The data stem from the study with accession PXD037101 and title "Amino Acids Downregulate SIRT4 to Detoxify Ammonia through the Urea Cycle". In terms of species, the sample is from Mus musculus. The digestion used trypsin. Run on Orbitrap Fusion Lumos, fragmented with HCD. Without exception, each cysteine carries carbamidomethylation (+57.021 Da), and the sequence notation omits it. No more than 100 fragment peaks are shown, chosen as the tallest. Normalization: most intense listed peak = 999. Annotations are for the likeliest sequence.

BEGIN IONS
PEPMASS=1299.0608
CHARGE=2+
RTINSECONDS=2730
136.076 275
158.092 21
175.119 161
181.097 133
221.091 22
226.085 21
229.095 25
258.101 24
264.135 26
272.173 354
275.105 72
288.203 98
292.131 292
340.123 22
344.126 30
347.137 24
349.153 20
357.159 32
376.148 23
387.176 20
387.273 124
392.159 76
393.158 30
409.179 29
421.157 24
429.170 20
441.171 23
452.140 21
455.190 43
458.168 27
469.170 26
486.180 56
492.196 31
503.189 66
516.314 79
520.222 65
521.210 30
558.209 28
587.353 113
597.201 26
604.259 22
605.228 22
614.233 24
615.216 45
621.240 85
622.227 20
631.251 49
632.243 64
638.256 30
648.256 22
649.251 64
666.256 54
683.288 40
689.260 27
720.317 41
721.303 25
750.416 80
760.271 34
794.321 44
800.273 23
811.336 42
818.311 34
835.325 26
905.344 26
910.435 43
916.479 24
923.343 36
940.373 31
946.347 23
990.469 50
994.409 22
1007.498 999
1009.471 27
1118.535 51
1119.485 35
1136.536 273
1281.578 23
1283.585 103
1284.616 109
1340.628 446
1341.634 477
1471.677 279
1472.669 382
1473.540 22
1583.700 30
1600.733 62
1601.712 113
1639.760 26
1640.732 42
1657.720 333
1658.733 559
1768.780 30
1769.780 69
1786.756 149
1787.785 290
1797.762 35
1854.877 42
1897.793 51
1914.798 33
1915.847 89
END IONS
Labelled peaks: y1 +R 175.119; y2 +L 288.203; y3 +V 387.273; y4 +E 516.314; y5 +A 587.353; y6 +Y 750.416; y7 +C 910.435; y8 +P 1007.498; y9 +E 1136.536; y10 +F 1283.585; y11 +G 1340.628; y12 +M 1471.677; y13 +E 1600.733; y14 +G 1657.720; y15 +E 1786.756; b2 +YQ 292.131; b3 +Y 455.190; b6 +GGN 683.288; b7 +Q 811.336; b8 +E 940.373; y1-NH3 158.092; y8-NH3 990.469; y9-H2O 1118.535; y13-NH3 1583.700; y14-NH3 1640.732; y15-H2O 1768.780; y15-NH3 1769.780; y16-NH3 1897.793; b2-NH3 275.105; b6-NH3 666.256; b7-NH3 794.321; b8-NH3 923.343; a2 264.135; int(YG) 221.091; int(GGN) 229.095; int(QYG) 349.153; int(YGGN) 392.159; int(PCY) 421.157; int(GNQE) 429.170; imm(Y) 136.076; y11 M+1 1341.634; y12 M+1 1472.669; y14 M+1 1658.733
Candidates, best first:
1. YQYGGNQEGEMGFEPCYAEVLR [99%]
Mods: only the fixed ones | Chemical formula: C113H161N29O38S2 | Calculated mass: 2596.0999 Da | Protein: Ectonucleoside triphosphate diphosphohydrolase 5 (Entpd5, Q9WUZ9) | Taxon: Mus musculus | Precursor neutral mass: 2596.107 Da | Order taken from the database: Y1-Q2, G4-N6